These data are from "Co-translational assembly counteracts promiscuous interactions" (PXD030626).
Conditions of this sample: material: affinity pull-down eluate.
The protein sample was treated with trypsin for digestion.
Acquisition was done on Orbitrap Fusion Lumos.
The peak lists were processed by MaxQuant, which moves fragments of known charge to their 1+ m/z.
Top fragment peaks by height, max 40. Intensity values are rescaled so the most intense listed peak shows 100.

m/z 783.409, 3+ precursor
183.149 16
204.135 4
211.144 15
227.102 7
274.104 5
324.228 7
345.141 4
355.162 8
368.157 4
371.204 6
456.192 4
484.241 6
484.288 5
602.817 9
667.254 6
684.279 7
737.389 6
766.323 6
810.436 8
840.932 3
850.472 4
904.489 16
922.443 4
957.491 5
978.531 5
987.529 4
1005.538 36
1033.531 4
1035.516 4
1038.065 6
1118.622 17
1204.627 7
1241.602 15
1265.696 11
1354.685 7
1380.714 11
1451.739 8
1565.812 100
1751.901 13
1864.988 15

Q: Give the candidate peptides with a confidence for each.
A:
#1 SGEPIIAATQDFITGSYLISHK, probability 0.99

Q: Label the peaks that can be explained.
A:
b3 274.104
internal-PII 324.228
internal-TQD 345.141
y3 371.204
b5 484.241
y4 484.288
y15++ 840.932
y8 904.489
y9-H2O 987.529
y9 1005.538
y19++ 1038.065
y10 1118.622
y11 1265.696
y12 1380.714
y16 1751.901
y17 1864.988

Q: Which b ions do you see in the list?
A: b3 and b5.